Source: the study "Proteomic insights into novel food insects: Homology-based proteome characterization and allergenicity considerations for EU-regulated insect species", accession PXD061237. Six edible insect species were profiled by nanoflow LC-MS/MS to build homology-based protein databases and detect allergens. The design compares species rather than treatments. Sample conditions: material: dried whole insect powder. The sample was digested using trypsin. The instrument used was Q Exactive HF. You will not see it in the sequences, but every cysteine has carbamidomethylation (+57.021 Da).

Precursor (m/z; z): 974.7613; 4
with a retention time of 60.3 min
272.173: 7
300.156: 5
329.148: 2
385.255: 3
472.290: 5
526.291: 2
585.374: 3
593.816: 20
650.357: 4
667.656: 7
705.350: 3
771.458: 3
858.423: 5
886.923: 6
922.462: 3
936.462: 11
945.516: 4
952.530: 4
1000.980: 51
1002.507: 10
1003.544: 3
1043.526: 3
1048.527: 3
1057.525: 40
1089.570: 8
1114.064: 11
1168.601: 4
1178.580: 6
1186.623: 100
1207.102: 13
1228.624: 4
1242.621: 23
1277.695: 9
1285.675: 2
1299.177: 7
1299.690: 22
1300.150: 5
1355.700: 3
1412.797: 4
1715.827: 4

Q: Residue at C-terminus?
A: R = arginine.

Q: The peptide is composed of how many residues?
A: Length: 35 residues.

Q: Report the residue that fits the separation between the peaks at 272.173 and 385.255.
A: The gap equals 113.082 and corresponds to leucine or isoleucine (L/I), which has a residue mass of 113.084.

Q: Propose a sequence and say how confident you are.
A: YNLQQHETTRVMVDGVELLEGAILPSGSSWLSLPR (99%)

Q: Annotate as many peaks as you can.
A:
  1186.623 y11+
  1000.980 b17++
  1057.525 b18++
  1242.621 b22++
  593.816 y11++
  1207.102 b21++
  1114.064 b19++
  936.462 b16++
  1089.570 y10+
  272.173 y2+
  667.656 b17+++
  886.923 b15++
  1178.580 b20++
  472.290 y4+
  300.156 int. LEG
  858.423 b14++
  650.357 y12++
  1715.827 b14+
  1168.601 y11-H2O+
  945.516 y8+
  1412.797 y13+
  1355.700 b24++
  705.350 b18+++
  385.255 y3+
  1048.527 b18-H2O++
  585.374 y5+
  771.458 y6+
  329.148 int. PSGS

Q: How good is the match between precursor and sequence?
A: Theoretical m/z = 974.7557, thus error = +5.7 ppm.

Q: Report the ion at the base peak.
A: Ion y11+ is the peak at m/z 1186.623: the last 11 residues (PSGSSWLSLPR), charge 1+.

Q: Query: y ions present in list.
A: y2, y3, y4, y5, y6, y8, y10, y11, y12 and y13.

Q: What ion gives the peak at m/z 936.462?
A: At m/z 936.462 the ion is b16++, which denotes the first 16 residues (YNLQQHETTRVMVDGV), charge 2+.